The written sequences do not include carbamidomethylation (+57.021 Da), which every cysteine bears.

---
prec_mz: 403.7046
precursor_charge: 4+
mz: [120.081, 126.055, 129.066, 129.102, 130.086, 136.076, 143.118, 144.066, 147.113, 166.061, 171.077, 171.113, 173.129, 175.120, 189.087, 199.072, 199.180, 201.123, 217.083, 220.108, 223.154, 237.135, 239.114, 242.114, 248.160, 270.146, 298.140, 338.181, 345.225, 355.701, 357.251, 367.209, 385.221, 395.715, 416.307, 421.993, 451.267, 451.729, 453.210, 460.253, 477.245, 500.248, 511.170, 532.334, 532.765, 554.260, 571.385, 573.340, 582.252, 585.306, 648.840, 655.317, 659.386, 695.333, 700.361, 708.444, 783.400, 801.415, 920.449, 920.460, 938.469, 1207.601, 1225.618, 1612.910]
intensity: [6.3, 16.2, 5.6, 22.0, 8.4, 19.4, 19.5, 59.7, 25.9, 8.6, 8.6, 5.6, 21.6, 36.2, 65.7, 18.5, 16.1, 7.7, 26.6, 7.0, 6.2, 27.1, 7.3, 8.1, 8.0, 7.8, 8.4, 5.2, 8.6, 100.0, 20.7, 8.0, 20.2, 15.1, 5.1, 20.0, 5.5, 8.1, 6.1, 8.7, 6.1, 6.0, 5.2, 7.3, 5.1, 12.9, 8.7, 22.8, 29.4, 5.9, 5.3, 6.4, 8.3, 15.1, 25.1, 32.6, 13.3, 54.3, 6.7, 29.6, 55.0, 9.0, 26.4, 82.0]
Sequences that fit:
- DTVASTVHTTVDHTK (0.99)
Formula: C67H110N20O26 | Calculated monoisotopic mass: 1610.7900 Da | Error: -0.4 ppm | Bond coverage: 10 of 14 | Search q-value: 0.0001 | Protein: Perilipin-4-like isoform X1 (LOC113502218, A0A7E5WFK9) | Location: 683-697 | Taxon: Trichoplusia ni | Measured neutral mass: 1610.789 Da | Stretches of unproven order: D1-T2, S5-V7, T10-V11
Peaks accounted for:
* 129.102 = y1-H2O+
* 130.086 = y1-NH3+
* 147.113 = y1+
* 189.087 = a2+
* 199.072 = b2-H2O+
* 217.083 = b2+
* 242.114 = y4-NH3++
* 248.160 = y2+
* 298.140 = b3-H2O+
* 338.181 = int(TVH)
* 367.209 = y3-H2O+
* 385.221 = y3+
* 453.210 = int(TVDH)
* 500.248 = y4+
* 648.840 = y12++
* 700.361 = y6+
* 783.400 = y7-H2O+
* 801.415 = y7+
* 920.460 = y8-H2O+
* 938.469 = y8+
* 1207.601 = y11-H2O+
* 1225.618 = y11+

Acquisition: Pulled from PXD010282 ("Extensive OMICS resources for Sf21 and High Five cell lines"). Organisms in this study: Spodoptera frugiperda and Trichoplusia ni. Experimental condition: strain: High Five; material: cells; extract: tryptic peptides, high pH reversed-phase prefractionated; method: MaxQuant Andromeda peak list, HCD FTMS. The proteins underwent trypsin digestion. The peak lists were processed by MaxQuant, which moves fragments of known charge to their 1+ m/z.